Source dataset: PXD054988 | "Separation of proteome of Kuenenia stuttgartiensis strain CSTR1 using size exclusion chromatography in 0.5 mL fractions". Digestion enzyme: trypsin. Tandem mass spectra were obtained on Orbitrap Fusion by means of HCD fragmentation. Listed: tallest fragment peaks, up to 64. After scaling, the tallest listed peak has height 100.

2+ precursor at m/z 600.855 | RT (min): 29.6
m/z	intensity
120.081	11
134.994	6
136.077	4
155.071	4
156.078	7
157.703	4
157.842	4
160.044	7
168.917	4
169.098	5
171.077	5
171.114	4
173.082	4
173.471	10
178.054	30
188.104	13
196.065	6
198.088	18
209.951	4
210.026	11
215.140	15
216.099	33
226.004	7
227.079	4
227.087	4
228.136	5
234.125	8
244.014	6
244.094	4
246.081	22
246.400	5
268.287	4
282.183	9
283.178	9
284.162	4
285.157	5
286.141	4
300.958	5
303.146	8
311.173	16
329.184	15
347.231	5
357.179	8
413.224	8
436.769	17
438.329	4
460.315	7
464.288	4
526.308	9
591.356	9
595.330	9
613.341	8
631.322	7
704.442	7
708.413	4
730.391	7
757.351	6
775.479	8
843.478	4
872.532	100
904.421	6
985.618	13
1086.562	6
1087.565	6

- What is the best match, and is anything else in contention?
  1. NTLPAIMLSLK | 99%

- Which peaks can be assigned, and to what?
  169.10 = int PA, 188.10 = a2, 198.09 = b2-H2O, 215.14 = int TL, 216.10 = b2, 282.18 = int LPA, 311.17 = b3-H2O, 329.18 = b3, 347.23 = y3, 413.22 = int PAIM, 436.77 = y8++, 460.32 = y4, 526.31 = int PAIML, 591.36 = y5, 613.34 = int PAIMLS, 704.44 = y6, 775.48 = y7, 872.53 = y8, 985.62 = y9

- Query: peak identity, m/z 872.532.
  Ion: y8. m/z: 872.532. Corresponds to the last 8 residues (PAIMLSLK), charge 1+.